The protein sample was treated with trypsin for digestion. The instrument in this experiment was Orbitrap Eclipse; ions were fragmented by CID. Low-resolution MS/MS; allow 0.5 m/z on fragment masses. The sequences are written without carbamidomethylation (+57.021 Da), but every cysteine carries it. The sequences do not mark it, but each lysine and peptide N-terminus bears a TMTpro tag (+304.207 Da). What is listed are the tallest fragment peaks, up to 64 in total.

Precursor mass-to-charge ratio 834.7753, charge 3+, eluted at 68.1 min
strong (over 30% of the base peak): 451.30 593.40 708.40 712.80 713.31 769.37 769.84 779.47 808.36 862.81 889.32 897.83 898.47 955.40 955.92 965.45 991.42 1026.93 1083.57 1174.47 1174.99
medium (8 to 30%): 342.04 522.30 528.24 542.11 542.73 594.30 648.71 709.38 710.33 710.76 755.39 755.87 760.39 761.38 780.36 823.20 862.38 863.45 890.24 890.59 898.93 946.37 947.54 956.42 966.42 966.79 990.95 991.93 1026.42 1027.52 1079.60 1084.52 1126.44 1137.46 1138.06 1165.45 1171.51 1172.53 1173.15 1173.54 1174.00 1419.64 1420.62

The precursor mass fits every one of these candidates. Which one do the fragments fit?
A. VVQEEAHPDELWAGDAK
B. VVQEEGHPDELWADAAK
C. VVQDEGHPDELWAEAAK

B = VVQEEGHPDELWADAAK.

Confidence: almost certain, 99%
Explained peaks: 451.30 = y1+ | 522.30 = y2+ | 593.40 = y3+ | 708.40 = y4+ | 779.47 = y5+ | 965.45 = y6+ | 1419.64 = y10+ | 710.76 = y10++ | 760.39 = b4+ | 1083.57 = b7+ | 542.73 = b7++ | 648.71 = b9++ | 712.80 = b10++ | 769.84 = b11++ | 862.38 = b12++ | 897.83 = b13++ | 955.92 = b14++ | 991.42 = b15++ | 1026.93 = b16++ | 946.37 = b6+ or b14-H2O++ | 594.30 = y3+ 13C | 709.38 = y4+ 13C | 780.36 = y5+ 13C | 966.42 = y6+ 13C | 1084.52 = b7+ 13C | 1420.62 = y10+ 13C